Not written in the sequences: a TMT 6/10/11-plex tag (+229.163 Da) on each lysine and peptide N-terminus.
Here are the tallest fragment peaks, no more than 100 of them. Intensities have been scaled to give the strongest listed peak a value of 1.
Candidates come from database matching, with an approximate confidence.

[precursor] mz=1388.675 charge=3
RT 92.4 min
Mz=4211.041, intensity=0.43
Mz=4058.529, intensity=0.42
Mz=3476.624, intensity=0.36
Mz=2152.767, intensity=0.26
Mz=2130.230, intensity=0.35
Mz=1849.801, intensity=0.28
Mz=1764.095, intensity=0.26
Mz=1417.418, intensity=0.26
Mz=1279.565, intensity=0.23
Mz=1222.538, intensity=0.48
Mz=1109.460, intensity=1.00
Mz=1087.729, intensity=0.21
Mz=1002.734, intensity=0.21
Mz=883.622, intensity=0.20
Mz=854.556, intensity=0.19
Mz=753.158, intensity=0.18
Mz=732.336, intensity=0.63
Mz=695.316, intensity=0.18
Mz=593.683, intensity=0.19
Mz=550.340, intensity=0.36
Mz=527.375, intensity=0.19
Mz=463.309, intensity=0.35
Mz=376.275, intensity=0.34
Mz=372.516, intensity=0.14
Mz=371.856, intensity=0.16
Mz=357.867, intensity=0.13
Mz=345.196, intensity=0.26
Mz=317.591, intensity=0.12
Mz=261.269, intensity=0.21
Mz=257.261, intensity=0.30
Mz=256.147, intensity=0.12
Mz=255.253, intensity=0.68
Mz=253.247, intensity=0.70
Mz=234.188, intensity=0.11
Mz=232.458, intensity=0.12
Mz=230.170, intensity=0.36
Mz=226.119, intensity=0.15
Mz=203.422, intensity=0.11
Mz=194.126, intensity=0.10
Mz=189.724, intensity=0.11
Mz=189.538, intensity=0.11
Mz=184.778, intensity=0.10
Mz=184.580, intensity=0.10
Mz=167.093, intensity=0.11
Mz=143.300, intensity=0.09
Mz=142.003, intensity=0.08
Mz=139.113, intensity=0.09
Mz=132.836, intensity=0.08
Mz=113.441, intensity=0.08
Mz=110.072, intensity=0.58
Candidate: DASNDFDDIGHSITATALLDDFYVGDIDSSTISSK (possible)
Precursor neutral mass: 4163.003 Da
Assigned peaks:
mz,ion
110.072,immonium H
230.170,cleaved tag
345.196,b1
376.275,y1
463.309,y2
550.340,y3
732.336,b5
1109.460,b8
1222.538,b9
1279.565,b10

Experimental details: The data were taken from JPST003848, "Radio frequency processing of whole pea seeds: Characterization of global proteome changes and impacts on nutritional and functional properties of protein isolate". Taxon: Lathyrus oleraceus subsp. oleraceus. Sample details: material: seed protein isolate. Proteolysis: trypsin. Run on Q Exactive.